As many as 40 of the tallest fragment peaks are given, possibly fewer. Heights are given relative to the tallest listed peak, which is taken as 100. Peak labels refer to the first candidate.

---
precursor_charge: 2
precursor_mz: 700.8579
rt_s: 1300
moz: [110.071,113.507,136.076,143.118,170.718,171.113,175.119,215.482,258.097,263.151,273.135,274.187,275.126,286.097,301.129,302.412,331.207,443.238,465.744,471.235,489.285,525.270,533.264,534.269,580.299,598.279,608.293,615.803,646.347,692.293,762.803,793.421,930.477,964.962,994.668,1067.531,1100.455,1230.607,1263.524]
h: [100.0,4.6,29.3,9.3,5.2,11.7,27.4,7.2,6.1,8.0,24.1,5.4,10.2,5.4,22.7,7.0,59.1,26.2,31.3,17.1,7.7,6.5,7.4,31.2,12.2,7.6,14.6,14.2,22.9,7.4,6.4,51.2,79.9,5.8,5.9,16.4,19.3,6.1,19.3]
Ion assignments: {"Imm-H": 110.071, "Imm-Y": 136.076, "a2": 143.118, "b2": 171.113, "y1": 175.119, "YH-CO internal": 273.135, "y2": 274.187, "HH internal": 275.126, "YH internal": 301.129, "y3": 331.207, "a4": 443.238, "y8^2": 465.744, "b4": 471.235, "y9-H2O^2": 525.270, "y5": 533.264, "y9^2": 534.269, "a5": 580.299, "b5": 608.293, "y10^2": 615.803, "y6": 646.347, "y7": 793.421, "y8": 930.477, "y9": 1067.531, "y10": 1230.607}
Interpretation: AVYHHFISDGVR
Estimated confidence: firm
Modifications: none
Molecular formula: C64H93N19O17
Theoretical neutral mass: 1399.6997 Da
Precursor mass error: +1.1 ppm
Cleavages seen: 9 of 11
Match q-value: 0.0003
From protein: Complement C3 (C3, P01024)
Residues: 915-926
Neutral mass: 1399.701 Da
Peptide ends: one end was not made by the enzyme

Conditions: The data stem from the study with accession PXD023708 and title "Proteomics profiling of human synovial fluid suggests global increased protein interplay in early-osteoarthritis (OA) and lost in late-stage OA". Biological source: Homo sapiens. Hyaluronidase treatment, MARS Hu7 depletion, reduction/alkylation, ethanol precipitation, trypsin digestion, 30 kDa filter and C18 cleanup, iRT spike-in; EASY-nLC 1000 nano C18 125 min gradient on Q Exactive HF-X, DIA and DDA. Sample conditions: material: synovial fluid; clinical group: knee osteoarthritis. Enzymatic digestion was performed using trypsin. MS instrument: Q Exactive HF-X | fragmentation: HCD.